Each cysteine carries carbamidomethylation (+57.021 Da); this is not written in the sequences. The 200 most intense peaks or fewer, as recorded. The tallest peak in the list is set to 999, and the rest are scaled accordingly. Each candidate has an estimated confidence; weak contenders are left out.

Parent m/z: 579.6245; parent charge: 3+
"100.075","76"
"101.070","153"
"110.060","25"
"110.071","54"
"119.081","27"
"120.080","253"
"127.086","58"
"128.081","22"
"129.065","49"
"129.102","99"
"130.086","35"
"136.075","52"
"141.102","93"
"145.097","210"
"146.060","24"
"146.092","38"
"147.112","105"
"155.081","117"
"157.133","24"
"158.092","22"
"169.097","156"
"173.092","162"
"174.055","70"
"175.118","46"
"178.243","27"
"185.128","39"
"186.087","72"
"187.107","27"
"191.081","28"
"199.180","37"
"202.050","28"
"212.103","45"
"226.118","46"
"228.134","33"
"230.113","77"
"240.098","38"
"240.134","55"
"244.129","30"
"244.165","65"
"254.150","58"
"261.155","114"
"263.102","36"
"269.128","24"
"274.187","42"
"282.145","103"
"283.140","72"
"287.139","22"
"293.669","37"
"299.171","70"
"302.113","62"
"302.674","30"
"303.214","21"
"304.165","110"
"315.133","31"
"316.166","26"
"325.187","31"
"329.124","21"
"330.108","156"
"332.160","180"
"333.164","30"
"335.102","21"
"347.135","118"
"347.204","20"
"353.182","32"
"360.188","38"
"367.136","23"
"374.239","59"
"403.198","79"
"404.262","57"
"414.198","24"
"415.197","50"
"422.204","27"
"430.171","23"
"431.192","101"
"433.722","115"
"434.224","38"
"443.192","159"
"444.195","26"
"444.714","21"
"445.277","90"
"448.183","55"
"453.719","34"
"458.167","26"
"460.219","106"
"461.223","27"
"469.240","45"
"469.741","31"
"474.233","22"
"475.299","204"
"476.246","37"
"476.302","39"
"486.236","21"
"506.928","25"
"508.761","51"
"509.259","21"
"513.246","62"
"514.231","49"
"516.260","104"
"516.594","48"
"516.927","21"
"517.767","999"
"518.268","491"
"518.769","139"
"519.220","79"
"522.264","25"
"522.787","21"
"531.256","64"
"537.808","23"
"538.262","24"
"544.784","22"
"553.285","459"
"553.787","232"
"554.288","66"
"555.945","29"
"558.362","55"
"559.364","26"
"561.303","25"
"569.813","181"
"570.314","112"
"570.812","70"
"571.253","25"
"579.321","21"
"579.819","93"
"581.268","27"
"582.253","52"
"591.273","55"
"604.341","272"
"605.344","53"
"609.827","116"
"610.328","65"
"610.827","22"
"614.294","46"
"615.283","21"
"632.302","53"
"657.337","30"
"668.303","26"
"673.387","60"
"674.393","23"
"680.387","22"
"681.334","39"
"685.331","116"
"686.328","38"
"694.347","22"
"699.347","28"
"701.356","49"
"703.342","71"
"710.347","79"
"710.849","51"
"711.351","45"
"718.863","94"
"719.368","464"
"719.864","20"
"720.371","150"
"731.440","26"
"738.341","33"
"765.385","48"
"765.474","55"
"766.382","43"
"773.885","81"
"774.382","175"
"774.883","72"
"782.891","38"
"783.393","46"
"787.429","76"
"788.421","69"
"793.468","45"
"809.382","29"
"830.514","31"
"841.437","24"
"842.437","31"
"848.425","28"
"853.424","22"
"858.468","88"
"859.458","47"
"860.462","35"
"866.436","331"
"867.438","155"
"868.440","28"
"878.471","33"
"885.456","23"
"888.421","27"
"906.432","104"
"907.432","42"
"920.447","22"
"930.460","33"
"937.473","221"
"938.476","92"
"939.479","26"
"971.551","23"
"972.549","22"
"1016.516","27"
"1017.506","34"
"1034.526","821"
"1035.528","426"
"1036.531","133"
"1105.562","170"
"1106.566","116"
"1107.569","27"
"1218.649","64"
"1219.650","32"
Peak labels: {"101.07": "imm Q", "120.08": "imm F", "129.10": "y1-H2O", "130.09": "y1-NH3", "141.10": "AP-CO internal", "145.10": "a2", "147.11": "y1", "155.08": "b2-H2O", "157.13": "LA-CO internal", "169.10": "AP internal", "173.09": "b2", "185.13": "LA internal", "212.10": "TQ-H2O internal", "230.11": "TQ internal", "240.13": "APA internal", "263.10": "FD internal", "283.14": "b3-H2O", "293.67": "y5-H2O++", "302.67": "y5++", "303.21": "y2", "304.17": "W[+31.9898]L-CO internal", "316.17": "PAF internal", "332.16": "W[+31.9898]L internal", "333.16": "W[+31.9898]L internal iso1", "347.14": "QW[+31.9898] internal", "360.19": "y6++", "403.20": "W[+31.9898]LA internal", "404.26": "y3", "430.17": "TQW[+31.9898]-H2O internal", "431.19": "PAFD internal", "433.72": "y7++", "434.22": "y7++ iso1", "448.18": "TQW[+31.9898] internal", "460.22": "QW[+31.9898]L internal", "461.22": "QW[+31.9898]L internal iso1", "469.24": "y8++", "469.74": "y8++ iso1", "475.30": "y4", "476.30": "y4 iso1", "508.76": "y9-H2O++", "509.26": "y9-H2O++ iso1", "517.77": "y9++", "518.27": "y9++ iso1", "518.77": "y9++ iso2", "519.22": "b4", "522.26": "y13+++", "531.26": "QW[+31.9898]LA internal", "553.29": "y10++", "553.79": "y10++ iso1", "554.29": "y10++ iso2", "555.95": "y14+++", "604.34": "y5", "605.34": "y5 iso1", "609.83": "y11++", "610.33": "y11++ iso1", "610.83": "y11++ iso2", "614.29": "b5-H2O", "615.28": "b5-NH3", "632.30": "b5", "685.33": "b6-H2O", "686.33": "b6-H2O iso1", "701.36": "y6-H2O", "703.34": "b6", "710.35": "y12-NH3++", "710.85": "y12-NH3++ iso1", "711.35": "y12-NH3++ iso2", "718.86": "y12++", "719.37": "y6", "720.37": "y6 iso1", "773.89": "y13-H2O++", "774.38": "y13-NH3++", "774.88": "y13-NH3++ iso1", "782.89": "y13++", "783.39": "y13++ iso1", "848.43": "y7-H2O", "853.42": "b8-H2O", "866.44": "y7", "867.44": "y7 iso1", "868.44": "y7 iso2", "920.45": "y8-NH3", "937.47": "y8", "938.48": "y8 iso1", "939.48": "y8 iso2", "1016.52": "y9-H2O", "1017.51": "y9-NH3", "1034.53": "y9", "1035.53": "y9 iso1", "1036.53": "y9 iso2", "1105.56": "y10", "1106.57": "y10 iso1", "1107.57": "y10 iso2", "1218.65": "y11", "1219.65": "y11 iso1"}
Call: ATQW[+31.9898]LAPAFDEATRK (prob. 90%)
Modified residues: dioxidation on W4
Calculated monoisotopic mass: 1735.8529 Da
Precursor error: -0.7 ppm
Matched intensity: 69%
Bond coverage: 14 of 14
Order taken from the database: none

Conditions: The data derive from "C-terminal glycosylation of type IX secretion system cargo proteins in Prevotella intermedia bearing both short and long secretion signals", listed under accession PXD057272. Sampled organism(s): Prevotella intermedia ATCC 25611 = DSM 20706. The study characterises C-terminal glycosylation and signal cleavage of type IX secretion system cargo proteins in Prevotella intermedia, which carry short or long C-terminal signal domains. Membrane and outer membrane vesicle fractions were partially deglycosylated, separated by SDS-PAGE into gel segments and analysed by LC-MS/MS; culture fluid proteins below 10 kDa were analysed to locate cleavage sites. The sample: strain: ATCC 25611; medium: brain-heart infusion and tryptic soy broth with hemin, vitamin K and cysteine; time: 24 h growth. Proteins were digested with trypsin. Data acquired on Orbitrap Fusion Lumos.